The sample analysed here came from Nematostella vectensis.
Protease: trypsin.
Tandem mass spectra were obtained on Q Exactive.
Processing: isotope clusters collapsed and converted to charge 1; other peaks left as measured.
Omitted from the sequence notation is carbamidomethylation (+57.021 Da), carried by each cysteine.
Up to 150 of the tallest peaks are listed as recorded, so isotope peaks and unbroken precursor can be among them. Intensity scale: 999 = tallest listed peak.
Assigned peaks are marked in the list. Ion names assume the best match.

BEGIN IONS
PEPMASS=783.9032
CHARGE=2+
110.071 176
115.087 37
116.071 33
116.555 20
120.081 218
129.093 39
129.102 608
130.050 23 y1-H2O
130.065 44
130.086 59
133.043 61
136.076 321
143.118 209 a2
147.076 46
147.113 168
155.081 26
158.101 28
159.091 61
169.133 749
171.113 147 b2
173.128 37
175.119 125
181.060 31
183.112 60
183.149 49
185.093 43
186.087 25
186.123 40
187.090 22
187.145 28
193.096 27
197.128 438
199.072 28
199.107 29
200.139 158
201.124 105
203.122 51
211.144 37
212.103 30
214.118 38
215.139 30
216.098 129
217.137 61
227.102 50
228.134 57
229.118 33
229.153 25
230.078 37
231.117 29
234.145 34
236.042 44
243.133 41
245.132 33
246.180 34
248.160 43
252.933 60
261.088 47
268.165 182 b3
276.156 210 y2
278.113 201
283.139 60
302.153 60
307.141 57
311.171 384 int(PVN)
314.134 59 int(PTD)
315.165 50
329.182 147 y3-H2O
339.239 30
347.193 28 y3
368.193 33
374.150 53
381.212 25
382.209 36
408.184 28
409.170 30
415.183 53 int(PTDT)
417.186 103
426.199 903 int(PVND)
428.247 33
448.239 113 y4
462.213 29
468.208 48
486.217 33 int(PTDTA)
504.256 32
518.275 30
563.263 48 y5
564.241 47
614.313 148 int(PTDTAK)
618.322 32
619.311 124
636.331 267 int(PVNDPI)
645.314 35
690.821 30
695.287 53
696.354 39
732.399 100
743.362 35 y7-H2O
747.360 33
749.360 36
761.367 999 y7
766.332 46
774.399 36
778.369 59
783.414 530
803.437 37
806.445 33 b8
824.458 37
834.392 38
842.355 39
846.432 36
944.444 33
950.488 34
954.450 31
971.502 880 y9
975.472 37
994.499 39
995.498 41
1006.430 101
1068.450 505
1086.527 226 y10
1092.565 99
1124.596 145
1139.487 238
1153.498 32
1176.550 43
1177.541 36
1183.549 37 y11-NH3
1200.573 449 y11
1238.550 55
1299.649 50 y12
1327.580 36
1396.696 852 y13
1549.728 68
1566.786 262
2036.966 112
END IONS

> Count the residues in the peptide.
The peptide has 15 residues.

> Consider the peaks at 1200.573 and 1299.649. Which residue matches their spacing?
Here the gap is 99.076, a match for valine (V) with its residue mass of 99.068.

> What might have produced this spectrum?
GLPVNDPIPTDTAKE (very strong, 99%)

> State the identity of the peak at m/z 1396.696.
For m/z 1396.696, the assignment is y13: the last 13 residues (PVNDPIPTDTAKE), charge 1+.

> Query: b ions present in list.
b2, b3 and b8.

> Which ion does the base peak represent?
At m/z 761.367 the ion is y7, which denotes the last 7 residues (PTDTAKE), charge 1+.

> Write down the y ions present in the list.
y2, y3, y4, y5, y7, y9, y10, y11, y12 and y13.